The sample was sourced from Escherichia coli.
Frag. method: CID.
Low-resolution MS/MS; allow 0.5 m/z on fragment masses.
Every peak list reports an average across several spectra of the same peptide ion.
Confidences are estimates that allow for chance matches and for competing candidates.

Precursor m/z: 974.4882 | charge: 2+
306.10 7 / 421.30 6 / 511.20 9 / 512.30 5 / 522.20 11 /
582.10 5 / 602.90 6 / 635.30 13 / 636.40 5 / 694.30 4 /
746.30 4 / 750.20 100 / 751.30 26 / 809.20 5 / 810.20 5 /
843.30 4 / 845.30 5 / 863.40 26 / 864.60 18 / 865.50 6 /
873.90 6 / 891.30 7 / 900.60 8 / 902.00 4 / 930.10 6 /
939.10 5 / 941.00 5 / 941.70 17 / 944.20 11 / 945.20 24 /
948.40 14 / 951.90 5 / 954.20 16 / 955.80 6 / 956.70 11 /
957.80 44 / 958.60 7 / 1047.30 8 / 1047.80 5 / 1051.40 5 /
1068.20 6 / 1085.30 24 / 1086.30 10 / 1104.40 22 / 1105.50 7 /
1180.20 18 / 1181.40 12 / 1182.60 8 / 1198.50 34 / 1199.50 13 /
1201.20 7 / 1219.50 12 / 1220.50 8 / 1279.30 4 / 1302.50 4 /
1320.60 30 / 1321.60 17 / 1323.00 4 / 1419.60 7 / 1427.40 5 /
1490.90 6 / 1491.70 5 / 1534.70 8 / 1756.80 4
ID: ETVQAVTDGALIDITDMR
Confidence in the match: 99%
Modifications: none
Molecular formula: C81H138N22O31S
Intensity explained: 58%
Protein's organism: Escherichia coli
Residues whose order the peaks leave open: E1-A5, A10-L11, M17-R18
Peak identities: 306.10 is y2, 421.30 is y3, 511.20 is b5-H2O, 522.20 is y4, 635.30 is y5, 636.40 is y5 iso1, 750.20 is y6, 751.30 is y6 iso1, 845.30 is y7-H2O, 863.40 is y7, 864.60 is y7 iso1, 954.20 is b10-H2O, 1047.30 is y9, 1085.30 is b11, 1086.30 is b11 iso1, 1104.40 is y10, 1105.50 is y10 iso1, 1198.50 is b12, 1199.50 is b12 iso1, 1219.50 is y11, 1220.50 is y11 iso1, 1302.50 is y12-H2O, 1320.60 is y12, 1321.60 is y12 iso1, 1419.60 is y13, 1756.80 is b17-NH3